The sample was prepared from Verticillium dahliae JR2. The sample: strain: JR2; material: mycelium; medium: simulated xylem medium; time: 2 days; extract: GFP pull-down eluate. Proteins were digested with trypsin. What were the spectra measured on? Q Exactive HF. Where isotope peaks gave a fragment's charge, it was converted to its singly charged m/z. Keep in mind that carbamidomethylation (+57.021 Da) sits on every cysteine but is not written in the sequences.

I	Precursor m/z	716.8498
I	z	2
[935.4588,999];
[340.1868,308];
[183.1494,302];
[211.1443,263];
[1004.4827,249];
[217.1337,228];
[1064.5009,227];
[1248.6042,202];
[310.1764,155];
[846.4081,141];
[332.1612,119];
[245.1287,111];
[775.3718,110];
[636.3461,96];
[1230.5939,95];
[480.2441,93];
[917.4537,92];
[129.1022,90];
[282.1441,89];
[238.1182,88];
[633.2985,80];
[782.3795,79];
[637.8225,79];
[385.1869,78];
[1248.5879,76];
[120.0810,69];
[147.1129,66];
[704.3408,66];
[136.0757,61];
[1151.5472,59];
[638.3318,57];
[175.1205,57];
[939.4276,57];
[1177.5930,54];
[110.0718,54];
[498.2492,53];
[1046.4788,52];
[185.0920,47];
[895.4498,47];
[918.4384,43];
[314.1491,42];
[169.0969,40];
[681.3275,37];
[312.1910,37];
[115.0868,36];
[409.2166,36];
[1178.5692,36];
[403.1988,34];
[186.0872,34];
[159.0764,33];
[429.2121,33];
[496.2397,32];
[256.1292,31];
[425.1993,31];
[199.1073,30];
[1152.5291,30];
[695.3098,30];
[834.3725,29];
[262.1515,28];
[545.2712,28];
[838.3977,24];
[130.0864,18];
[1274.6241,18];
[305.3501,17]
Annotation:
147.11,y1
310.18,y2
425.20,y3
496.24,y4
633.30,y5
704.34,y6
775.37,y7
846.41,y8
917.45,y9
1004.48,y10
1151.55,y11
1248.60,y12
185.09,b2
282.14,b3
429.21,b4
129.10,y1-18
130.09,y1-17
1230.59,y12-18
782.38,b9-18
314.15,PFS-18 internal
332.16,PFS internal
403.20,APFS internal
545.27,PFSAAA internal
110.07,imm(H)
120.08,imm(F)
136.08,imm(Y)
Peptide: (ac)-AAPFSAAAAHADYK
Chance of being right: 0.99
Chemical formula: C65H93N17O20
Calculated monoisotopic mass: 1431.6783 Da
Error: +4.7 ppm
Cleavages seen: 12 of 13
Precursor neutral mass: 1431.685 Da
Order not fixed by the main ion series: A1-A2